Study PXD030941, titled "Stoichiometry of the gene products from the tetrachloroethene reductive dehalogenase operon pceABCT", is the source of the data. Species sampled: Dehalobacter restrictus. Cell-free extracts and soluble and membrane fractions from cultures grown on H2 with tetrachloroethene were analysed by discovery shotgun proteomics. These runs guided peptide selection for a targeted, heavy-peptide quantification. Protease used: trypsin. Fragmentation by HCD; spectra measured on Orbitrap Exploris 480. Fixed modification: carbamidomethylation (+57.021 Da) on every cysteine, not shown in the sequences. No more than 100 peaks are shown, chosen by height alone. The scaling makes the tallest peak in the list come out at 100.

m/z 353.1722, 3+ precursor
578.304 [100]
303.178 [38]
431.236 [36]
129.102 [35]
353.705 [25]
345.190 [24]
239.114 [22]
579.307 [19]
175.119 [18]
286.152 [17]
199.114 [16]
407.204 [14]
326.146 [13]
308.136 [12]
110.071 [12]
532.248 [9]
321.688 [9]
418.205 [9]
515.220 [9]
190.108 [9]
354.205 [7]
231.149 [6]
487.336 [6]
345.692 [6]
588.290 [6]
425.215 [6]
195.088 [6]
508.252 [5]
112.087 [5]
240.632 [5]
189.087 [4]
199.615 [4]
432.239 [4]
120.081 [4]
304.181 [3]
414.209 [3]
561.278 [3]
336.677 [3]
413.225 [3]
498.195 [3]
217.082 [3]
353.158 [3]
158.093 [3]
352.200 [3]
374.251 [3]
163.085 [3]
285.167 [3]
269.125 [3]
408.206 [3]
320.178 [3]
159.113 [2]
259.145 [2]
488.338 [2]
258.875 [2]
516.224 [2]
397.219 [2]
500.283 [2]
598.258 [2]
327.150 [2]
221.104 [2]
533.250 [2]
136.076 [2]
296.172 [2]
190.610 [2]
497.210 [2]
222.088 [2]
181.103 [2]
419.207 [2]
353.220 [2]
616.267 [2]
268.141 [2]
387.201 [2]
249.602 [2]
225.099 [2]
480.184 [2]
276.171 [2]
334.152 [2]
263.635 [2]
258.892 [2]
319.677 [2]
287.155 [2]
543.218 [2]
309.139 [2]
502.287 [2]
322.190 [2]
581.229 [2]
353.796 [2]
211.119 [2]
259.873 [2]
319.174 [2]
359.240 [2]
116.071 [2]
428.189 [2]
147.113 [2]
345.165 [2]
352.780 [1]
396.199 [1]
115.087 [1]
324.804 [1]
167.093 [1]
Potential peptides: {"THSVTNDQR": 0.99}
Mods: none; Molecular formula: C41H68N16O17; Monoisotopic mass: 1056.4948 Da; Explained intensity: 34%; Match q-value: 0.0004; Source protein: Glyceraldehyde-3-phosphate dehydrogenase (gap, A0A857DIQ6); Precursor neutral mass: 1056.495 Da
Explained peaks: y2 303.178, b2 239.114, y1 175.119, y2-NH3 286.152, b4-H2O 407.204, b3 326.146, b3-H2O 308.136, Imm-H 110.071, y4 532.248, y3 418.205, y4-NH3 515.220, b4 425.215, b5-H2O 508.252, Imm-R-NH3 112.087, y2 isotope 304.181, y1-NH3 158.093, y2-H2O 285.167, b4-H2O isotope 408.206, y4-NH3 isotope 516.224, a4 397.219, b3 isotope 327.150, b2-H2O 221.104, y4 isotope 533.250, y3 isotope 419.207, y5-NH3 616.267, b5^2 263.635, y2-NH3 isotope 287.155, b3-H2O isotope 309.139, a2 211.119